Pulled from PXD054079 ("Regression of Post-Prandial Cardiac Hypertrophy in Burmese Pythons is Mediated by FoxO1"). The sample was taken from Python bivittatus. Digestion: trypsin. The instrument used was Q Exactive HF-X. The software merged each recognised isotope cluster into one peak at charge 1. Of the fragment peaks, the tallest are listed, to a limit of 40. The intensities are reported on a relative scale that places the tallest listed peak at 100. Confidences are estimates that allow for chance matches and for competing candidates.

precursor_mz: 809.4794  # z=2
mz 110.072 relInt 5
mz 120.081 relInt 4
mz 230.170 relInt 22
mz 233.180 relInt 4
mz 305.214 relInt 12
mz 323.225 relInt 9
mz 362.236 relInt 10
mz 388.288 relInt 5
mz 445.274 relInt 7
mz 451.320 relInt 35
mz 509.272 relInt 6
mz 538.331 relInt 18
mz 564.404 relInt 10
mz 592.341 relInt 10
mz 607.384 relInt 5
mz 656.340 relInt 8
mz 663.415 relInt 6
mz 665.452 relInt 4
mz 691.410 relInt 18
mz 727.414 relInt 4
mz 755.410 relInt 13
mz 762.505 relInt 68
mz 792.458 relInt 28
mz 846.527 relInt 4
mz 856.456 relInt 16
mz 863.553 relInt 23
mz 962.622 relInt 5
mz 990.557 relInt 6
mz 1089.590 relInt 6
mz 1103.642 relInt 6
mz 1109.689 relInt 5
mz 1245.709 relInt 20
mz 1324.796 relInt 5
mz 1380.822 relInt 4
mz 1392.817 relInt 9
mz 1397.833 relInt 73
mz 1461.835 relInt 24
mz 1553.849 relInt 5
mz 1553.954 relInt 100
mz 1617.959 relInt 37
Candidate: (tmtpro)-GM(ox)FVTPTIK(tmtpro) (prob. 99%)
Theoretical neutral mass: 1616.9457 Da | Matched intensity: 51% | Protein match: Complement C3 (C3, A0A9F2KVZ1) | Residues: 80-88 | Organism: Python bivittatus | Order not shown by the fragments: none
Interpreted peaks:
| m/z | ion |
|---|---|
| 451.320 | y1+ |
| 564.404 | y2+ |
| 665.452 | y3+ |
| 762.505 | y4+ |
| 863.553 | y5+ |
| 962.622 | y6+ |
| 1109.689 | y7+ |
| 362.236 | b1+ |
| 509.272 | b2+ |
| 656.340 | b3+ |
| 755.410 | b4+ |
| 856.456 | b5+ |
| 846.527 | y5-NH3+ |
| 445.274 | b2-CH4SO+ |
| 592.341 | b3-CH4SO+ |
| 691.410 | b4-CH4SO+ |
| 792.458 | b5-CH4SO+ |
| 990.557 | b7-CH4SO+ |
| 1103.642 | b8-CH4SO+ |
| 727.414 | a4+ |
| 1617.959 | precursor+ |
| 120.081 | Imm-F |
| 305.214 | whole tag |